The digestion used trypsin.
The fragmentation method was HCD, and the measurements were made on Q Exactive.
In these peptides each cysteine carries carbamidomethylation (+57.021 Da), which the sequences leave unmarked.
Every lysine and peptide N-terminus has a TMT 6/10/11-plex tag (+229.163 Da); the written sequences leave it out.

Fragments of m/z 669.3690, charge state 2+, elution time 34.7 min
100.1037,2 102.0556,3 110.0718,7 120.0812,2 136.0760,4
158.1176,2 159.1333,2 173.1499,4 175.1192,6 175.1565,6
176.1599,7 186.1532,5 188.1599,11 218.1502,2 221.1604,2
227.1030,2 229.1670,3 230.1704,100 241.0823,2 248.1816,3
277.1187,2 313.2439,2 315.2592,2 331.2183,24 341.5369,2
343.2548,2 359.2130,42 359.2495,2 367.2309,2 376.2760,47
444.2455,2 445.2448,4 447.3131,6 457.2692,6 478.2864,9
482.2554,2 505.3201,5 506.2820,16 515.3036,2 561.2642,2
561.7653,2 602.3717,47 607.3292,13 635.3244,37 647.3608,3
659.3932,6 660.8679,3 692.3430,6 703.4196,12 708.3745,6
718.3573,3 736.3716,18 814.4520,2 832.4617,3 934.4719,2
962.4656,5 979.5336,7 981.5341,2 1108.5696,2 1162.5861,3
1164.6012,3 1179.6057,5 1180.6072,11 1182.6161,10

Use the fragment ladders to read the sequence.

Precursor record: m/z 669.3690 | charge 2+ | neutral mass 1336.723 Da.

y series, read from the C-terminus, starting from water plus a proton (19.018):
y1 376.2760: +357.2582 = K(+229.16)
y2 505.3201: +129.0441 = E
y3 602.3717: +97.0516 = P
y4 703.4196: +101.0479 = T
y5 832.4617: +129.0421 = E
y6 979.5336: +147.0719 = F
Beyond the last y ion, up to the whole peptide (MH+): 358.20 = E with the terminal +229.16

Here is the b series, read from the N-terminus and starting from a proton (1.007):
b1 359.2130: +358.2057 = E with the terminal +229.16
b2 506.2820: +147.0690 = F
b3 635.3244: +129.0424 = E
b4 736.3716: +101.0472 = T
b6 962.4656: +226.0940 = a gap that fits E + P (order open)
Between the last b ion and the whole peptide (MH+ - H2O): 357.25 = K(+229.16)

For the matched peptide, EFETPEK, the calculated mass is 1336.728 Da.

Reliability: strong, 90%
Interpreted peaks:
102.0556,immonium E
120.0812,immonium F
227.1030,int PE
230.1704,intact tag
277.1187,int FE
331.2183,a1
359.2130,b1
359.2495,y1-NH3
376.2760,y1
478.2864,a2
505.3201,y2
506.2820,b2
602.3717,y3
607.3292,a3
635.3244,b3
703.4196,y4
708.3745,a4
718.3573,b4-H2O
736.3716,b4
814.4520,y5-H2O
832.4617,y5
934.4719,a6
962.4656,b6
979.5336,y6